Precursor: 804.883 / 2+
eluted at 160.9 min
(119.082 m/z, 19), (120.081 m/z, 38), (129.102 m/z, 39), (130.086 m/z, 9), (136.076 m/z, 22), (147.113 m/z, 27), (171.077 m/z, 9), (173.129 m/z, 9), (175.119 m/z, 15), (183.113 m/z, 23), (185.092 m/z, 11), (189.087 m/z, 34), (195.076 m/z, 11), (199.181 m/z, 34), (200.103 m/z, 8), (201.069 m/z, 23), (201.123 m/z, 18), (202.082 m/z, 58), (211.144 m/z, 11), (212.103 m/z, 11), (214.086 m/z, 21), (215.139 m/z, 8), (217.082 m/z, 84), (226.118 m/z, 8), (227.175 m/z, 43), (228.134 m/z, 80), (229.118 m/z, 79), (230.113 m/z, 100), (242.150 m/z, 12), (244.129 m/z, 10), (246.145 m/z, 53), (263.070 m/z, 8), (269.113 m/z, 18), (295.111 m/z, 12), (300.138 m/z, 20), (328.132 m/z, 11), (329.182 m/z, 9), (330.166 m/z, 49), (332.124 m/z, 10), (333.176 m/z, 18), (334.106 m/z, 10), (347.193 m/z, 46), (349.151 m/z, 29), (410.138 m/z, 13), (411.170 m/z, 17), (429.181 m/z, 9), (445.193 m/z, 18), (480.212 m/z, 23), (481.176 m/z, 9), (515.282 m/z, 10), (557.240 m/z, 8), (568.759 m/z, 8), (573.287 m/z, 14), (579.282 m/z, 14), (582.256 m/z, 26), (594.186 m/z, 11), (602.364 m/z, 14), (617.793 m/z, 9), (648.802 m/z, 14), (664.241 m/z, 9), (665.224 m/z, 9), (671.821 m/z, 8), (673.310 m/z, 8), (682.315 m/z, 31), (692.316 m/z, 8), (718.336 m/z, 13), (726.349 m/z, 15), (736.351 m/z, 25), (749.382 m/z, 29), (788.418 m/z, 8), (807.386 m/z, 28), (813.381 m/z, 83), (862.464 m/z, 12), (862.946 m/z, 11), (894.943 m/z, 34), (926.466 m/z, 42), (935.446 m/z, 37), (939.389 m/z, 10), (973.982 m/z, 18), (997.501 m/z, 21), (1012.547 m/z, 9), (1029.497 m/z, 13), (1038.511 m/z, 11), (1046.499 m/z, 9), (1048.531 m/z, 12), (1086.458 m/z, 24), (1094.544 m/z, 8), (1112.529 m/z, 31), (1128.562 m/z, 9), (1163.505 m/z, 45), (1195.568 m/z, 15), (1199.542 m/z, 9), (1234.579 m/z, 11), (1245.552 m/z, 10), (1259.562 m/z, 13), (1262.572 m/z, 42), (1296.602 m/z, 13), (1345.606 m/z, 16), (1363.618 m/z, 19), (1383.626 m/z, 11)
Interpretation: SELDKYAQC[Nethylmaleimide]VTQV
P(correct): 99%
Share of listed intensity explained: 38% | Cleavages seen: 10 of 12 | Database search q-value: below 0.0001 | Organism: Drosophila melanogaster | Stretches of unproven order: S1-E2, Q12-V13
Assigned peaks:
136.076	immonium Y
189.087	a(2)
217.082	b(2)
228.134	y(2)-18
229.118	y(2)-17
246.145	y(2)
329.182	y(3)-18
330.166	b(3)
347.193	y(3)
411.170	int. C[Nethylmaleimide]VT-18
429.181	int. C[Nethylmaleimide]VT
445.193	b(4)
557.240	int. QC[Nethylmaleimide]VT
573.287	b(5)
582.256	b(9)(2+)
673.310	b(11)-18(2+)
682.315	b(11)(2+)
718.336	b(6)-18
736.351	b(6)
807.386	b(7)
935.446	b(8)
1163.505	b(9)
1234.579	a(10)
1245.552	b(10)-17
1262.572	b(10)
1345.606	b(11)-18
1363.618	b(11)

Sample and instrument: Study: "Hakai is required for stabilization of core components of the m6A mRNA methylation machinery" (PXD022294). Sampled organism(s): Drosophila melanogaster. Recorded for this sample: strain: S2R+; material: cells; genotype: control knockdown (lacZ dsRNA). Proteolysis: trypsin. MS2 spectra: HCD, acquired on Q Exactive Plus.